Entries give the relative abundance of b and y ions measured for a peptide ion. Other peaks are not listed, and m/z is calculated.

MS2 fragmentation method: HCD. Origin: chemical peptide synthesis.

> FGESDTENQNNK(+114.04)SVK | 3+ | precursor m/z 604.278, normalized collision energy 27
BEGIN PEAKS
147.113 ... 24 y_1
205.097 ... 52 b_2
246.181 ... 10 y_2
333.213 ... 27 y_3
334.140 ... 21 b_3
402.222 ... 2 y_6(2+)
421.172 ... 5 b_4
466.251 ... 4 y_7(2+)
523.273 ... 14 y_8(2+)
536.199 ... 10 b_5
575.351 ... 13 y_4
587.794 ... 6 y_9(2+)
637.246 ... 7 b_6
638.318 ... 19 y_10(2+)
689.394 ... 21 y_5
695.831 ... 16 y_11(2+)
739.348 ... 57 y_12(2+)
766.289 ... 9 b_7
803.437 ... 41 y_6
803.869 ... 42 y_13(2+)
832.380 ... 100 y_14(2+)
880.332 ... 3 b_8
931.496 ... 14 y_7
1008.391 ... 2 b_9
1045.538 ... 20 y_8
1174.581 ... 6 y_9
1236.476 ... 1 b_11
1275.629 ... 2 y_10
END PEAKS

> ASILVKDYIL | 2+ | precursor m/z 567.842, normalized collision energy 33
BEGIN PEAKS
132.102 ... 63 y_1
159.076 ... 15 b_2
245.186 ... 13 y_2
272.160 ... 29 b_3
385.245 ... 28 b_4
484.313 ... 16 b_5
651.371 ... 31 y_5
727.435 ... 45 b_7
750.440 ... 38 y_6
863.524 ... 38 y_7
890.498 ... 100 b_8
1003.582 ... 14 b_9
END PEAKS

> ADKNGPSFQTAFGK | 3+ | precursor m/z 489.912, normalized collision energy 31
BEGIN PEAKS
147.113 ... 26 y_1
187.071 ... 28 b_2
204.134 ... 58 y_2
292.145 ... 4 b_6(2+)
326.177 ... 4 y_6(2+)
335.661 ... 6 b_7(2+)
351.203 ... 53 y_3
422.240 ... 37 y_4
429.209 ... 21 b_4
486.231 ... 25 b_5
491.753 ... 9 y_9(2+)
523.287 ... 100 y_5
641.333 ... 10 y_12(2+)
651.346 ... 51 y_6
670.315 ... 36 b_7
798.414 ... 18 y_7
817.384 ... 14 b_8
885.446 ... 16 y_8
982.499 ... 11 y_9
1039.521 ... 14 y_10
END PEAKS

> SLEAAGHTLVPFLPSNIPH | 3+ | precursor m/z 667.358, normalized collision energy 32
BEGIN PEAKS
156.077 ... 17 y_1
201.123 ... 13 b_2
253.130 ... 100 y_2
330.166 ... 3 b_3
332.674 ... 40 y_6(2+)
366.214 ... 5 y_3
389.216 ... 6 y_7(2+)
401.203 ... 2 b_4
440.730 ... 2 b_9(2+)
472.240 ... 1 b_5
480.257 ... 6 y_4
490.264 ... 4 b_10(2+)
511.277 ... 8 y_9(2+)
538.790 ... 8 b_11(2+)
567.289 ... 9 y_5
664.341 ... 78 y_6
666.321 ... 11 b_7
767.368 ... 17 b_8
777.425 ... 10 y_7
880.452 ... 27 b_9
924.494 ... 4 y_8
979.521 ... 68 b_10
1021.547 ... 10 y_9
1223.642 ... 15 b_12
1336.726 ... 3 b_13
END PEAKS

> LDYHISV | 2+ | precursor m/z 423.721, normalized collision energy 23
BEGIN PEAKS
118.086 ... 19 y_1
205.118 ... 29 y_2
229.118 ... 34 b_2
318.202 ... 3 y_3
321.666 ... 2 b_5(2+)
365.182 ... 14 b_6(2+)
392.182 ... 2 b_3
455.261 ... 9 y_4
529.241 ... 54 b_4
618.325 ... 59 y_5
642.325 ... 18 b_5
729.357 ... 26 b_6
733.352 ... 100 y_6
END PEAKS

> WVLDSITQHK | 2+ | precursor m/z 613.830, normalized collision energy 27
BEGIN PEAKS
147.113 ... 7 y_1
284.172 ... 8 y_2
286.155 ... 40 b_2
399.239 ... 4 b_3
412.230 ... 3 y_3
471.256 ... 16 y_8(2+)
513.278 ... 16 y_4
514.266 ... 6 b_4
520.790 ... 9 y_9(2+)
626.362 ... 6 y_5
713.394 ... 18 y_6
714.382 ... 5 b_6
828.421 ... 26 y_7
941.505 ... 100 y_8
943.488 ... 4 b_8
1040.573 ... 10 y_9
1080.547 ... 2 b_9
END PEAKS